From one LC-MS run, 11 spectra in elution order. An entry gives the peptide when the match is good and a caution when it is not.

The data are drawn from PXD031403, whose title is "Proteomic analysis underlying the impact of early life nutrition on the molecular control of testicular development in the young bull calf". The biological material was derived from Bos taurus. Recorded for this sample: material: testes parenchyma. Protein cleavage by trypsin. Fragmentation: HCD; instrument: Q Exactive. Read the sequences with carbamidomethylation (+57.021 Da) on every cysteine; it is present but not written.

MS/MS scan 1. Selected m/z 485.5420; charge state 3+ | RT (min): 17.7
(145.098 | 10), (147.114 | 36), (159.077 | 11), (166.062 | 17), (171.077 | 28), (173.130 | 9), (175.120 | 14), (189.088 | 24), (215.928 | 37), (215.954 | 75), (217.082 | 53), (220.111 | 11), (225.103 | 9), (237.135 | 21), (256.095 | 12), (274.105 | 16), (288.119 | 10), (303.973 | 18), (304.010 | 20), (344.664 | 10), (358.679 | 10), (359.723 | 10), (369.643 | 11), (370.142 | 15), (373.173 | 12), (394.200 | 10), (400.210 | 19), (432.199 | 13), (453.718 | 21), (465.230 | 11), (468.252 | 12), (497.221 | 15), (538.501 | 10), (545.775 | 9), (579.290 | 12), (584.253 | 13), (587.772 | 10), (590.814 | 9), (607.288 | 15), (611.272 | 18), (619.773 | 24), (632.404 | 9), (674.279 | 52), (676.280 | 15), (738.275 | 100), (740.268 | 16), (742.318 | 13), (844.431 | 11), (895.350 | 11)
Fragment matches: -
Putative peptide: no confident match

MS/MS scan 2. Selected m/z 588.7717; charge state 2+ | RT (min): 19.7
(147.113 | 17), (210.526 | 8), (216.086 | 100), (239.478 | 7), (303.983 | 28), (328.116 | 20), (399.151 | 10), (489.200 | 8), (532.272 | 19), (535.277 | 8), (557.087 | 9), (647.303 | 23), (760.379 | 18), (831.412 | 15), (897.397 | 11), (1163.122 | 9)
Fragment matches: 147.113: y1 +K, 532.272: y5, 647.303: y6 +D, 760.379: y7 +L, 831.412: y8 +A, 328.116: b3-H2O, 399.151: b4-H2O
Putative peptide: ESEALDSPSNK (98%)
Molecular formula: C47H77N13O22
Matched intensity: 39%

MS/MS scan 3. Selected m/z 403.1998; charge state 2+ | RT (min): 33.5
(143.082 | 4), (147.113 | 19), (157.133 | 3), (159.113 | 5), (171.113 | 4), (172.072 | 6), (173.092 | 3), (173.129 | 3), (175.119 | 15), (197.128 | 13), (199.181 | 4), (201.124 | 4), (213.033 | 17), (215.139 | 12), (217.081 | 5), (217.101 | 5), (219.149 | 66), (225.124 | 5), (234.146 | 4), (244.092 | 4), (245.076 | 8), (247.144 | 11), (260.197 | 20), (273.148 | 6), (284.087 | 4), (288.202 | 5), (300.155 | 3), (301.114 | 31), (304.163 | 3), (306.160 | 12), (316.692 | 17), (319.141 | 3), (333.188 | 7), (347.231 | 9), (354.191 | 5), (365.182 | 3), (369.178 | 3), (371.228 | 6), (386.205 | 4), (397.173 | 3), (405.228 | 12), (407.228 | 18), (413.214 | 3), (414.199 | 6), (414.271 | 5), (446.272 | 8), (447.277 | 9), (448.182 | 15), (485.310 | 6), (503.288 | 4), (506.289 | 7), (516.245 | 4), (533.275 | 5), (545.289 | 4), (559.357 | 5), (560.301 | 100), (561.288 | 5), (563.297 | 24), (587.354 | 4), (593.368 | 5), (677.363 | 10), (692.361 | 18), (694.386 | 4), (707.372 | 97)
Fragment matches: -
Putative peptide: unknown

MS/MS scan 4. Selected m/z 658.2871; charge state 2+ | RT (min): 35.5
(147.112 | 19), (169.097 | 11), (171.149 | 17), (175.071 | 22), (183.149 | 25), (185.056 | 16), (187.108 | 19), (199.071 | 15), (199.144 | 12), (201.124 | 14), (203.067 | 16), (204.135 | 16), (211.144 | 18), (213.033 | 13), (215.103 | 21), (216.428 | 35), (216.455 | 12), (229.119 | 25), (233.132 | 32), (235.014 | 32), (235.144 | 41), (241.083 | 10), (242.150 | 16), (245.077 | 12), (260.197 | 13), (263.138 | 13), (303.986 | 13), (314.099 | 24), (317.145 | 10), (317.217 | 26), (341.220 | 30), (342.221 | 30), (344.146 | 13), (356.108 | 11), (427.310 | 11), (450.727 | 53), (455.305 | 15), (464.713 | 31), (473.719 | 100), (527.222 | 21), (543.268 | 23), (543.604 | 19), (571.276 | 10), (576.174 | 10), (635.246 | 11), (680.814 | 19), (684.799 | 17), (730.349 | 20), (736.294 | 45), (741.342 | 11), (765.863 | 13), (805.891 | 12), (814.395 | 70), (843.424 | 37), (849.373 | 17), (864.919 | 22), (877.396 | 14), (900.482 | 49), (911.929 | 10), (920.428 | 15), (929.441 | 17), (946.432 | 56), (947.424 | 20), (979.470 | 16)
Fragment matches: -
Putative peptide: unknown

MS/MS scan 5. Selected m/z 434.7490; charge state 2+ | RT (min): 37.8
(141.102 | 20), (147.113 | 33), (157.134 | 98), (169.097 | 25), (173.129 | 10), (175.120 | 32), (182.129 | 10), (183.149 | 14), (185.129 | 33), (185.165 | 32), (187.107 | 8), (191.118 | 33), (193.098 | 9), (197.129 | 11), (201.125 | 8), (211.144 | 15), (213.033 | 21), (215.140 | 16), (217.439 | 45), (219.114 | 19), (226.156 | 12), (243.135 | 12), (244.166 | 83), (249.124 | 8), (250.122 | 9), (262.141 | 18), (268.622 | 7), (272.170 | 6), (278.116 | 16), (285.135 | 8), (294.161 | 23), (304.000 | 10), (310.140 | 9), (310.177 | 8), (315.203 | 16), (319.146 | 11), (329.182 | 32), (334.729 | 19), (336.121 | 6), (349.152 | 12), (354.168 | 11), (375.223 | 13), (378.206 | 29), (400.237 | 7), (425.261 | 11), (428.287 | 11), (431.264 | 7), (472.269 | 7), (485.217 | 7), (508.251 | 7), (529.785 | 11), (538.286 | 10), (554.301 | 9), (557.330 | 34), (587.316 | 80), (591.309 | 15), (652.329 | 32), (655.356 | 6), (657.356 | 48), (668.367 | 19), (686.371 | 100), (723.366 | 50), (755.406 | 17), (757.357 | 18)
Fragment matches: 147.113: y1 +K, 244.166: y2 +P, 315.203: y3 +A, 755.406: y7, 378.206: y7(2+), 211.144: b2 +IP, 226.156: y2-H2O, 183.149: a2
Putative peptide: IPQNTAPK (75%)
Probable second peptide in the scan: FANYIDK/2 at m/z 435.72, with 219.114: b2, 262.141: y2, 375.223: y3, 538.286: y4, 652.329: y5, 723.366: y6

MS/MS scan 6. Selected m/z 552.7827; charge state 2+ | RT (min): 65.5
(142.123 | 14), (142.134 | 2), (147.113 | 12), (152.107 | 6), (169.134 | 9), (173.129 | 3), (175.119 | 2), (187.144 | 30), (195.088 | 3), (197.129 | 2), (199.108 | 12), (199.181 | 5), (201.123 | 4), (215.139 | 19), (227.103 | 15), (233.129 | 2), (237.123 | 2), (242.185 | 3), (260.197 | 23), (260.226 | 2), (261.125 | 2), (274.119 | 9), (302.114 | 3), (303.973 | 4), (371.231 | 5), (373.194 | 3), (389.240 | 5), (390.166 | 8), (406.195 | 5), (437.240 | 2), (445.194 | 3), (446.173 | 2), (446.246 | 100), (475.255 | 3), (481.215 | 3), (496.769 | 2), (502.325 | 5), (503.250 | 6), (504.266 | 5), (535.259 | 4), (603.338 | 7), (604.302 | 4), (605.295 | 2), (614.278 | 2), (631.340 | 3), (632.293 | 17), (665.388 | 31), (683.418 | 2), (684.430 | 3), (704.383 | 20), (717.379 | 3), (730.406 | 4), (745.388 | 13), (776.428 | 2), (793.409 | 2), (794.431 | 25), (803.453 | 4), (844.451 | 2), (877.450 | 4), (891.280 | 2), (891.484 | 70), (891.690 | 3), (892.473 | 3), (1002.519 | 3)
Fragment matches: 147.113: y1 +K, 260.197: y2 +L, 603.338: y5 +DDL, 704.383: y6 +T, 803.453: y7 +V, 302.114: b3 +[+42.0106]-MGA, 242.185: y2-H2O, 274.119: a3
Putative peptide: [+42.0106]-MGAVTDDLLK (60%)
Probable second peptide in the scan: LTPEYLELK/2 at m/z 553.31, with 215.139: b2, 389.240: y3, 502.325: y4, 604.302: b5, 665.388: y5, 717.379: b6, 794.431: y6, 891.484: y7

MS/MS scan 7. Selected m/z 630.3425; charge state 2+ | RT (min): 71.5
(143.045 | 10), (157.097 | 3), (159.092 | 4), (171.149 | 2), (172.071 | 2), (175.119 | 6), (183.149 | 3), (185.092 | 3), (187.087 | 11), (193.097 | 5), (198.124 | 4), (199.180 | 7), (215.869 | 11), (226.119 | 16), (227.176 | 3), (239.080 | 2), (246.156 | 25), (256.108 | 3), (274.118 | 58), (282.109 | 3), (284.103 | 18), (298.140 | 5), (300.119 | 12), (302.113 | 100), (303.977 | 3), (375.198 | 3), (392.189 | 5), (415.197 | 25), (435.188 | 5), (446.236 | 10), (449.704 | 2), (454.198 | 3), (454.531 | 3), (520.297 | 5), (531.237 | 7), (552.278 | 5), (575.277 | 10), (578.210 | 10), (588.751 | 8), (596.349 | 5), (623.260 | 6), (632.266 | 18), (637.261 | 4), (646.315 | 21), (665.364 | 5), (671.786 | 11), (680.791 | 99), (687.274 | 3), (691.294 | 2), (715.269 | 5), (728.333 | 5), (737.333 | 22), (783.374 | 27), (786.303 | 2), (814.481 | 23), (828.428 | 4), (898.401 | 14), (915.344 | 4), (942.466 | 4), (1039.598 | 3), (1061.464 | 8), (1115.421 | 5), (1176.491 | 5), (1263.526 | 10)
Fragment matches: -
Putative peptide: no reliable match
A peptide near this m/z would explain some peaks: DWILPSDYDHAEAEAR/3 at m/z 629.96, with 175.119: y1, 246.156: y2, 302.113: b2, 375.198: y3, 415.197: b3, 446.236: y4, 575.277: y5, 646.315: y6, 783.374: y7, 898.401: y8, 1061.464: y9, 1176.491: y10, 1263.526: y11

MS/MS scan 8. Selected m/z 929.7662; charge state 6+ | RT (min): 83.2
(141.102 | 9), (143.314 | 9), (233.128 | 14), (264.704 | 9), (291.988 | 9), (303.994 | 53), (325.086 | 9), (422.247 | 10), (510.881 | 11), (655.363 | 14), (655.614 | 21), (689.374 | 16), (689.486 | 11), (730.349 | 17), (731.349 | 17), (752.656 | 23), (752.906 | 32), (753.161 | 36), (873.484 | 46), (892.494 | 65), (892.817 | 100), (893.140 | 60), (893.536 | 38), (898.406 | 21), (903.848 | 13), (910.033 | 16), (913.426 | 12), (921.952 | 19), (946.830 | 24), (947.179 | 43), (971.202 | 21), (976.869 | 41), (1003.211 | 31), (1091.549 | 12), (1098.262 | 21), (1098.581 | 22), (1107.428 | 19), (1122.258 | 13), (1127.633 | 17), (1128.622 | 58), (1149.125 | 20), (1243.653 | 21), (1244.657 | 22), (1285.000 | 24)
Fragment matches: -
Putative peptide: none found

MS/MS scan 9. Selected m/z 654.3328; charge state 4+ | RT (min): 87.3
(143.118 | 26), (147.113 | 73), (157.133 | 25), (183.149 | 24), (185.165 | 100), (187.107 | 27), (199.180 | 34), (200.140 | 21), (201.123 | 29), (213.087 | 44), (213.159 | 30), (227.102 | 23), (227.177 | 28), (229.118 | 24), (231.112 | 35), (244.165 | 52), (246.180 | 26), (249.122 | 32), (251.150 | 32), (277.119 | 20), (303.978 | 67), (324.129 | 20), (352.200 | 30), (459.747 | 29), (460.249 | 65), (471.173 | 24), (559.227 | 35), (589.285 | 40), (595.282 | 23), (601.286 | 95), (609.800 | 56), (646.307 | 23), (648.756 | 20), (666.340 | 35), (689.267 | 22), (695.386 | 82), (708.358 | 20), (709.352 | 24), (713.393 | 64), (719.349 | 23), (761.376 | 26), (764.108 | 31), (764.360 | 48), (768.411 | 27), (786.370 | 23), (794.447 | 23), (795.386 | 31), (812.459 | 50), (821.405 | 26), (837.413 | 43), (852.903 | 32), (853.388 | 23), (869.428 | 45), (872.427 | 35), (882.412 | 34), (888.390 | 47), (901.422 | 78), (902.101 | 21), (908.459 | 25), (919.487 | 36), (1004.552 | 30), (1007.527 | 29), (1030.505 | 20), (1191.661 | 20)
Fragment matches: -
Putative peptide: no peptide assigned

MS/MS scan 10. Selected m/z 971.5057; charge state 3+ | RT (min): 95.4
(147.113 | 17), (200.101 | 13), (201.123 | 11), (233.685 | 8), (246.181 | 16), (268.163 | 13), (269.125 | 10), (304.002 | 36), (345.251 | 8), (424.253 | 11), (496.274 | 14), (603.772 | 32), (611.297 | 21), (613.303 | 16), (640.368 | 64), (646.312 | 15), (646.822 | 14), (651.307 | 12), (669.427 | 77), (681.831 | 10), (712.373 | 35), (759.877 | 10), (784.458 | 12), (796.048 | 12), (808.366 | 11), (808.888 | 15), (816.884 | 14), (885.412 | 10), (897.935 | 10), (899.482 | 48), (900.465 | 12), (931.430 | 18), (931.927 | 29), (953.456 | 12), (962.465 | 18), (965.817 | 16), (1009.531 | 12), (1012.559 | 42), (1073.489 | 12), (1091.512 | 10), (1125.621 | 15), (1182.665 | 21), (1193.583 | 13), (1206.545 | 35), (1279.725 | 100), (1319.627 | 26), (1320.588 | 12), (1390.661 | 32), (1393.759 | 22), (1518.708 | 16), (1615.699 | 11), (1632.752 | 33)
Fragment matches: -
Putative peptide: unidentified

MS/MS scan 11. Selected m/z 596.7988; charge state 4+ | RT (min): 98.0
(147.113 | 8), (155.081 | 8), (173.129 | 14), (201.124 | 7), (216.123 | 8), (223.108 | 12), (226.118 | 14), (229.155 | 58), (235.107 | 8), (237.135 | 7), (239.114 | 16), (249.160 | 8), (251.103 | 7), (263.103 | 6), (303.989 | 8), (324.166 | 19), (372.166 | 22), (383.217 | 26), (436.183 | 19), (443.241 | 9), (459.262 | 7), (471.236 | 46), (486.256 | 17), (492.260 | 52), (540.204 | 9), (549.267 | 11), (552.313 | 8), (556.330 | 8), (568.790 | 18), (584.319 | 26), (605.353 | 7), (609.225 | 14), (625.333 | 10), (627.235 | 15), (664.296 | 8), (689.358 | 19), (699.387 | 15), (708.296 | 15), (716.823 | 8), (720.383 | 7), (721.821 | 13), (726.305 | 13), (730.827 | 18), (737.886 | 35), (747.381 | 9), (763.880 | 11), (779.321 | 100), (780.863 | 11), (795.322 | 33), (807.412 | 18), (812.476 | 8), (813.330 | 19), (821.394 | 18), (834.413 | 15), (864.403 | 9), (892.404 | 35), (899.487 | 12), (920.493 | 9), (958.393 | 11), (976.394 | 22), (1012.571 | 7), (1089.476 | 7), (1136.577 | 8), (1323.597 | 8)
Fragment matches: 147.113: y1 +K, 699.387: y5, 812.476: y6 +L, 899.487: y7 +S, 1012.571: y8 +L, 556.330: y9(2+) +V
Putative peptide: GCIELDDLNENVLSLYNFKK (70%)